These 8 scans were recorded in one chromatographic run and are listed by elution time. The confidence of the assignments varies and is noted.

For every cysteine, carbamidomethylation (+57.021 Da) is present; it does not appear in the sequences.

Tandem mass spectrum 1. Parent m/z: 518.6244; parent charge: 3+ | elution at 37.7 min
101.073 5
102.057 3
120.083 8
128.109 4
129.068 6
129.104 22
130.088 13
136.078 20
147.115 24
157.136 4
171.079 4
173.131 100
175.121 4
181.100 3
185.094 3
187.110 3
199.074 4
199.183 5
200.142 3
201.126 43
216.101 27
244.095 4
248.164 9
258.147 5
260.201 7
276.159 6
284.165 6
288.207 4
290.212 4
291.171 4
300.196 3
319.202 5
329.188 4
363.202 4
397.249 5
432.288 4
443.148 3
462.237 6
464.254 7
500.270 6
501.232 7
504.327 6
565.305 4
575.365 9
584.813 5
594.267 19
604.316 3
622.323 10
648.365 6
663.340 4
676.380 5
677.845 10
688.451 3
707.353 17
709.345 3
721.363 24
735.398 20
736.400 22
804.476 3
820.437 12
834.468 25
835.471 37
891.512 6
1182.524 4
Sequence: KYVLAIDQGTTSTR with an M+1 precursor
Conf.: 0.90
Explained peaks: 101.073 (immonium Q), 136.078 (immonium Y), 175.121 (y1), 363.202 (y3), 464.254 (y4), 504.327 (b4), 565.305 (y5), 575.365 (b5), 604.316 (y6-18), 622.323 (y6), 688.451 (b6)

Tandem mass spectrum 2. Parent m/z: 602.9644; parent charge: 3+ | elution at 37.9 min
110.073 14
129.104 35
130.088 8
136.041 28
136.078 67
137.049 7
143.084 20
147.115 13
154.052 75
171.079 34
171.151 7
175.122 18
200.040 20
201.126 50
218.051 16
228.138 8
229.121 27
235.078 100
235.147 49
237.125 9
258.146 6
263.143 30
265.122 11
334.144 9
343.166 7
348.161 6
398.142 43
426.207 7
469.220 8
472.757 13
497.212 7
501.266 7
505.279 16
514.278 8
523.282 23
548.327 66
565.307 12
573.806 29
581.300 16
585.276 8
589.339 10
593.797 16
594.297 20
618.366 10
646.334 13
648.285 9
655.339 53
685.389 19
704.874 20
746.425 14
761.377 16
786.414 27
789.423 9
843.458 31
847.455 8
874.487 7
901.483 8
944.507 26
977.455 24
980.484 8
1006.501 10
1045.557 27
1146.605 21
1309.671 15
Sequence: SM(ox)YVYTTTGTHPYLR with an M+1 precursor
Conf.: 0.99
Explained peaks: 110.073 (immonium H), 136.078 (immonium Y), 171.079 (b2-64), 175.122 (y1), 235.078 (b2), 235.147 (YV-28 internal), 237.125 (YT-28 internal), 263.143 (YV internal), 265.122 (YT internal), 334.144 (b3-64), 398.142 (b3), 426.207 (YVY internal), 469.220 (a4), 472.757 (y8(2+)), 497.212 (b4), 514.278 (y9-18(2+)), 523.282 (y9(2+)), 548.327 (y4), 573.806 (y10(2+)), 581.300 (p-64(3+)), 646.334 (y11-18(2+)), 655.339 (y11(2+)), 685.389 (y5), 704.874 (y12(2+)), 786.414 (y13(2+)), 843.458 (y7), 944.507 (y8), 1045.557 (y9), 1146.605 (y10), 1309.671 (y11)

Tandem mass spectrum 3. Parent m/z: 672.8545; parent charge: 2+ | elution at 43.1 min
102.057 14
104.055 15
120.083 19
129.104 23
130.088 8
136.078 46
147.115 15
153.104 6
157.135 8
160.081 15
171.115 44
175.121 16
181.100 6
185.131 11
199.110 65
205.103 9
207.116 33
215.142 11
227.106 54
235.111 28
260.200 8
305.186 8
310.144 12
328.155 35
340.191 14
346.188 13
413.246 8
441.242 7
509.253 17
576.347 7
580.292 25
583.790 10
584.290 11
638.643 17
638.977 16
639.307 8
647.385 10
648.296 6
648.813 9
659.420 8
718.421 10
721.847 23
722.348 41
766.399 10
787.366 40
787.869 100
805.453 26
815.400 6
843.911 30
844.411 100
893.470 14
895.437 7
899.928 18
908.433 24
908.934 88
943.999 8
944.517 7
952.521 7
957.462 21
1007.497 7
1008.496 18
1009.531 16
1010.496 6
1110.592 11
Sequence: YATGFSAASALSAK
Conf.: 0.95
Explained peaks: 120.083 (immonium F), 129.104 (y1-18), 130.088 (y1-17), 136.078 (immonium Y), 147.115 (y1), 207.116 (a2), 235.111 (b2), 305.186 (y3), 576.347 (y6), 647.385 (y7), 718.421 (y8), 805.453 (y9), 952.521 (y10), 1110.592 (y12)

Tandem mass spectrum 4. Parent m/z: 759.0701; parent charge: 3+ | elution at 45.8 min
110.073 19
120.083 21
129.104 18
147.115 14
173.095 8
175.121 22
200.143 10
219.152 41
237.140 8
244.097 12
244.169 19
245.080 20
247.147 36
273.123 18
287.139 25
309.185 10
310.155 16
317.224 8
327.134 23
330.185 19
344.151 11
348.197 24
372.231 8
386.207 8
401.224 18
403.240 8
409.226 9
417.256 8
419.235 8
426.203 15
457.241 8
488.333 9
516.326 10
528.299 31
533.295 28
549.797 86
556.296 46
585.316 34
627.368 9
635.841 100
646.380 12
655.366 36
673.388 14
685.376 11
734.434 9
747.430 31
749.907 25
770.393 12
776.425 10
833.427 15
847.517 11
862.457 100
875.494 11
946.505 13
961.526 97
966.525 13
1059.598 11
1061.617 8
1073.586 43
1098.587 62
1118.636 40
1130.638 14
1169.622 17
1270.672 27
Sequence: N(deam)EVASVKEDGEKIVTESALQK
Conf.: 0.55
Runners-up: something unlisted (0.45)
Explained peaks: 129.104 (y1-18), 147.115 (y1), 245.080 (b2), 344.151 (b3), 776.425 (y7), 875.494 (y8), 966.525 (y18(2+))

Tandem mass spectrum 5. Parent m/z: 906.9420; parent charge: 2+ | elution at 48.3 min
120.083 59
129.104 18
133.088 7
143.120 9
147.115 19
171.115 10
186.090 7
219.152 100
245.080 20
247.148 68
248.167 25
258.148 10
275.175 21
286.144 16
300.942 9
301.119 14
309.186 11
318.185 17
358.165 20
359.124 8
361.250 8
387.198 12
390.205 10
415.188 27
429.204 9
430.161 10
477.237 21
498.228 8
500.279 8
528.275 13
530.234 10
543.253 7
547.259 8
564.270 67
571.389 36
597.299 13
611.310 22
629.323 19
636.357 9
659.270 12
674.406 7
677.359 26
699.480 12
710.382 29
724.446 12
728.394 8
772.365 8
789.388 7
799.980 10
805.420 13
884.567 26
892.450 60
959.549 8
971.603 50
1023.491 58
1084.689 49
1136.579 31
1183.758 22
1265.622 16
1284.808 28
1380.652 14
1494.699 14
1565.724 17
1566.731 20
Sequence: FVANDELMSQISSDQK with an M+1 precursor
Conf.: 0.99
Explained peaks: 120.083 (immonium F), 129.104 (y1-18), 143.120 (VA-28 internal), 147.115 (y1), 171.115 (VA internal), 186.090 (AN internal), 219.152 (a2), 245.080 (DE internal), 247.148 (b2), 258.148 (y2-17), 275.175 (y2), 301.119 (AND internal), 318.185 (b3), 358.165 (DEL internal), 359.124 (NDE internal), 390.205 (y3), 430.161 (ANDE internal), 477.237 (y4), 530.234 (b5-17), 547.259 (b5), 564.270 (y5), 659.270 (b6-17), 677.359 (y6), 772.365 (b7-17), 789.388 (b7), 805.420 (y7), 892.450 (y8), 1023.491 (y9), 1136.579 (y10), 1265.622 (y11), 1380.652 (y12), 1494.699 (y13), 1565.724 (y14), 1566.731 (y14+i)

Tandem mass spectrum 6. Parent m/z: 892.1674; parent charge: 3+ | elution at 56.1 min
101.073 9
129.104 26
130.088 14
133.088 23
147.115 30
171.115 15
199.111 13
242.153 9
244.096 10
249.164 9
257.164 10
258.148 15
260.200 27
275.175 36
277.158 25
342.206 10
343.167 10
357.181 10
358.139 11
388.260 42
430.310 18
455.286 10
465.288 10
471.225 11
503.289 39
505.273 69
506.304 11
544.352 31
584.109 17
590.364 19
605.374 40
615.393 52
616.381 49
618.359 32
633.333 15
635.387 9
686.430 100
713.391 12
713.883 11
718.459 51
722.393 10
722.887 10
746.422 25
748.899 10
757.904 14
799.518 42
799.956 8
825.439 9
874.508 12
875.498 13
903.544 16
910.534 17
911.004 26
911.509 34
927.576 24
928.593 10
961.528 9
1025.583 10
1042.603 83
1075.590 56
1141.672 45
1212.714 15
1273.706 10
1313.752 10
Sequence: KYTLVIGQGDPTSTAVDQLAANGIIK with an M+1 precursor
Conf.: 0.99
Explained peaks: 101.073 (immonium Q), 129.104 (y1-18), 130.088 (y1-17), 147.115 (y1), 171.115 (IG internal), 199.111 (PT internal), 242.153 (QL internal), 244.096 (DQ internal), 260.200 (y2), 343.167 (VDQ internal), 357.181 (DQL internal), 358.139 (GQGD internal), 430.310 (y4), 506.304 (b4), 544.352 (y5), 605.374 (b5), 615.393 (y6), 686.430 (y7), 718.459 (b6), 722.393 (b14-18(2+)), 722.887 (b14-17(2+)), 757.904 (b15-18(2+)), 799.518 (y8), 799.956 (y16(2+)), 903.544 (b8), 927.576 (y9), 1025.583 (y10-17), 1042.603 (y10), 1075.590 (b10), 1141.672 (y11), 1212.714 (y12), 1273.706 (b12), 1313.752 (y13)

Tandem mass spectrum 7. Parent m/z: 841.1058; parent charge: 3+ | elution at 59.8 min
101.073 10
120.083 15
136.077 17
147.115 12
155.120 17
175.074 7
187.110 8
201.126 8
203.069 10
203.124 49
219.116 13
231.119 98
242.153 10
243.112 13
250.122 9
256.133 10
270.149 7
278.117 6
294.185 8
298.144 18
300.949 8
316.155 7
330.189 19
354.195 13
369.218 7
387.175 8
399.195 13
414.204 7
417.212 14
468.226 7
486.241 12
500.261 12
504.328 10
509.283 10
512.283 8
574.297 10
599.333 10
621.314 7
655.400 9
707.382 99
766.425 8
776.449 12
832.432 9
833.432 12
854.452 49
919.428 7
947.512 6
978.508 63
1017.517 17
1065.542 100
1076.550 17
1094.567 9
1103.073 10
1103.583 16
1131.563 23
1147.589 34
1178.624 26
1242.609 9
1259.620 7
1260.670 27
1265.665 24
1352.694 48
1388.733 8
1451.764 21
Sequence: DSLTLNRFEALQNYFPTSQFK with an M+2 precursor
Conf.: 0.99
Explained peaks: 101.073 (immonium Q), 120.083 (immonium F), 136.077 (immonium Y), 147.115 (y1), 175.074 (a2), 203.069 (b2), 294.185 (y2), 298.144 (b3-18), 316.155 (b3), 354.195 (y6(2+)), 399.195 (b4-18), 414.204 (PTSQ internal), 500.261 (y8-18(2+)), 509.283 (y4), 512.283 (b5-18), 574.297 (b10(2+)), 621.314 (y10-18(2+)), 707.382 (y6), 833.432 (b14(2+)), 854.452 (y7), 947.512 (b8), 1017.517 (y8), 1076.550 (b9), 1131.563 (y9), 1147.589 (b10), 1259.620 (y10), 1260.670 (b11), 1388.733 (b12)

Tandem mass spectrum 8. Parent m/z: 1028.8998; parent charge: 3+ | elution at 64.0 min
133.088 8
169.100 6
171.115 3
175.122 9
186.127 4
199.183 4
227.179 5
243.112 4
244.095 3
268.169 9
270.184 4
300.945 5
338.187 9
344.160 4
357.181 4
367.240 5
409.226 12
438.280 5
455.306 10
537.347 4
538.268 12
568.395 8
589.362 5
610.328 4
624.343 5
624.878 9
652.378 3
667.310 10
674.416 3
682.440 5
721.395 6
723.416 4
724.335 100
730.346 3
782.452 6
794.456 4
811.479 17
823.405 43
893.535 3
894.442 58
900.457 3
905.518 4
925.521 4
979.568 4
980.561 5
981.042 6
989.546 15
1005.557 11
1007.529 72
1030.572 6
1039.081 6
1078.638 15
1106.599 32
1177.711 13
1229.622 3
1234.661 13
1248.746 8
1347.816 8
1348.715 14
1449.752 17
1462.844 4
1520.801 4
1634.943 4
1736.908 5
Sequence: GKGIVLNEPAVVAVDTATNQVLAVGEEAYR with an M+1 precursor
Conf.: 0.99
Explained peaks: 169.100 (b2-17), 171.115 (GI internal), 175.122 (y1), 186.127 (b2), 243.112 (NQ internal), 244.095 (NE internal), 268.169 (PAV internal), 270.184 (GIV internal), 338.187 (y2), 344.160 (TNQ internal), 357.181 (LNE internal), 367.240 (PAVV internal), 409.226 (y3), 438.280 (b5-17), 455.306 (b5), 537.347 (PAVVAV internal), 538.268 (y4), 568.395 (b6), 589.362 (b12(2+)), 624.878 (b13(2+)), 667.310 (y5), 674.416 (b14(2+)), 682.440 (b7), 723.416 (b15-17(2+)), 724.335 (y6), 782.452 (b16(2+)), 794.456 (b8-17), 811.479 (b8), 823.405 (y7), 894.442 (y8), 925.521 (b19(2+)), 979.568 (b10), 981.042 (b20-17(2+)), 989.546 (b20(2+)), 1007.529 (y9), 1030.572 (b21-17(2+)), 1039.081 (b21(2+)), 1078.638 (b11), 1106.599 (y10), 1177.711 (b12), 1234.661 (y11), 1248.746 (b13), 1347.816 (b14), 1348.715 (y12), 1449.752 (y13), 1462.844 (b15), 1520.801 (y14), 1634.943 (b17)

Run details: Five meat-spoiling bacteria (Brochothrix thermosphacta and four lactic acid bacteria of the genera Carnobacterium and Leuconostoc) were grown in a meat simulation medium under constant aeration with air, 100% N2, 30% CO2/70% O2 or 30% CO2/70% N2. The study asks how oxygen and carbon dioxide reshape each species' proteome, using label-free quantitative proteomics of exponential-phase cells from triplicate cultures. Sample conditions: material: bacterial cells; medium: meat simulation medium; time: exponential growth phase. The proteins were cleaved with trypsin. Peptides were fragmented with HCD and the spectra were recorded on Q Exactive HF-X.